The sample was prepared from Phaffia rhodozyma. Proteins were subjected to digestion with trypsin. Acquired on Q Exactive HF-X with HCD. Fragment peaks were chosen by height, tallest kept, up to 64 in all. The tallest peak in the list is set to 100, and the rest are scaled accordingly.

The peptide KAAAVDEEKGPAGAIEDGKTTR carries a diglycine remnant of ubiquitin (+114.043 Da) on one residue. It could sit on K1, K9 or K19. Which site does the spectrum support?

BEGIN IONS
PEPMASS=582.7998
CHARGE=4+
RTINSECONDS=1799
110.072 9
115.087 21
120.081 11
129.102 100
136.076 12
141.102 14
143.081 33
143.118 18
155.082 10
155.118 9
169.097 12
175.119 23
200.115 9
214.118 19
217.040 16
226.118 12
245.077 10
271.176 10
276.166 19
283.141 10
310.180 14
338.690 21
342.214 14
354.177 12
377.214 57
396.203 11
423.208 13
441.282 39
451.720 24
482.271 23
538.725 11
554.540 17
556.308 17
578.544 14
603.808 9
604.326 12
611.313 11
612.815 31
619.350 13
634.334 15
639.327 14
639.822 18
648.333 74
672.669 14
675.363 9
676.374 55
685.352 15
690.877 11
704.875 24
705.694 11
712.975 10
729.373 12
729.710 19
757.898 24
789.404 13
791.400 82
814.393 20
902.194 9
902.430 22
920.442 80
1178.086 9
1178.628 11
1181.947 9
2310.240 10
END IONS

Ion evidence (b14^2 at 648.333, y6 at 791.400 and y7 at 920.442) fits K19, not K9. Compatible with b14^2 at 648.333, y6 at 791.400 and y7 at 920.442: K19. Not compatible: K1. The modification resides on K19; written in full, KAAAVDEEKGPAGAIEDGK(+114.04)TTR.

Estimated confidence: 99%
Peaks accounted for:
- 115.087: int. AA-CO
- 141.102: int. PA-CO
- 143.081: int. AA
- 155.082: int. GP
- 169.097: int. PA
- 175.119: y1
- 214.118: int. AAA
- 226.118: int. GPA
- 245.077: int. DE
- 271.176: b3
- 276.166: y2
- 283.141: int. GPAG
- 310.180: y4^2
- 338.690: y5^2
- 342.214: b4
- 377.214: y3
- 396.203: y6^2
- 441.282: b5
- 451.720: y7-H2O^2
- 556.308: b6
- 578.544: precursor-NH3^4
- 603.808: b13-H2O^2
- 612.815: b13^2
- 619.350: y4
- 639.327: b14-H2O^2
- 639.822: b14-NH3^2
- 648.333: b14^2
- 676.374: y5
- 685.352: b7
- 704.875: b15^2
- 757.898: y14^2
- 791.400: y6
- 814.393: b8
- 902.430: y7-H2O
- 920.442: y7